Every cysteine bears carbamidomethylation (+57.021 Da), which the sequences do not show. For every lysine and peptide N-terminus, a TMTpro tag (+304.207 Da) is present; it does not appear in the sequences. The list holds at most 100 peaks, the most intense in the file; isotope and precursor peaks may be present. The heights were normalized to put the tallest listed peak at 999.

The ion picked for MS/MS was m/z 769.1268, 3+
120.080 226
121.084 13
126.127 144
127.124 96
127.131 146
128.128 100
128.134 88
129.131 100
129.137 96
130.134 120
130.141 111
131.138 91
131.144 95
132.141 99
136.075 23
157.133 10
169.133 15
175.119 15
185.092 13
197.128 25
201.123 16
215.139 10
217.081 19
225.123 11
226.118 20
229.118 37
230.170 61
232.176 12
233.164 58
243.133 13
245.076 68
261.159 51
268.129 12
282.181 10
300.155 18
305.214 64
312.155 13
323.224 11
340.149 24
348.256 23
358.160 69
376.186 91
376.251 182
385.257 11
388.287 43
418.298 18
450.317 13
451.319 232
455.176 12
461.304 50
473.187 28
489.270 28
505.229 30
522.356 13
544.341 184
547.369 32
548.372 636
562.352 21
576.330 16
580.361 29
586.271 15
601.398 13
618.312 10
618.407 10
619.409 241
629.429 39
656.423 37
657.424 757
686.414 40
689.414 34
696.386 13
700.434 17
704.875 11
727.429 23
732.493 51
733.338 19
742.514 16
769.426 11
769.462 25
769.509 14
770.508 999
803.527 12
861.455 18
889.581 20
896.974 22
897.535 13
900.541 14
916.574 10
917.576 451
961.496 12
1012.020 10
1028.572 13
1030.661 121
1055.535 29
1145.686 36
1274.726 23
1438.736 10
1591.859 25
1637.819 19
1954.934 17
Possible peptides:
1. APAIIFIDELDAIAPK (confidence 99%)
Modified residues: only the fixed ones; Chemical formula: C96[13C]14H179N19[15N]4O29; Theoretical neutral mass: 2304.3590 Da; Precursor mass error: -0.2 ppm; Explained intensity: 72%; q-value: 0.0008; Species: Mus musculus; Precursor neutral mass: 2304.359 Da; Residues whose order the peaks leave open: P2-A3, I5-F6, L10-D11
Marked peaks:
imm. F 120.080
imm. F 13C 121.084
reporter 126.127
reporter 127.124
reporter 127.131
reporter 128.128
reporter 128.134
reporter 129.131
reporter 129.137
reporter 130.134
reporter 130.141
reporter 131.138
reporter 131.144
reporter 132.141
internal ID-CO 201.123
internal EL-CO 215.139
internal DE-CO 217.081
internal EL-H2O 225.123
internal ID 229.118
internal IF-CO 233.164
internal EL 243.133
internal DE 245.076
internal IF 261.159
internal PAI 282.181
internal LDA 300.155
cleaved tag 305.214
internal IDE-H2O 340.149
a1 348.256
internal IDE 358.160
internal FID 376.186
b1 376.251
y1 451.319
internal DELD 473.187
internal IFID 489.270
internal FIDE 505.229
b3 544.341
y2 548.372
y3-H2O 601.398
y3 619.409
a4 629.429
b4 657.424
y4 732.493
y5 803.527
a6 889.581
y6-H2O 900.541
b6 917.576
b7 1030.661
b8 1145.686
b9 1274.726

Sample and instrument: The sample was taken from Mus musculus. Enzyme used for proteolysis: trypsin. The peptides were measured on Orbitrap Fusion Lumos.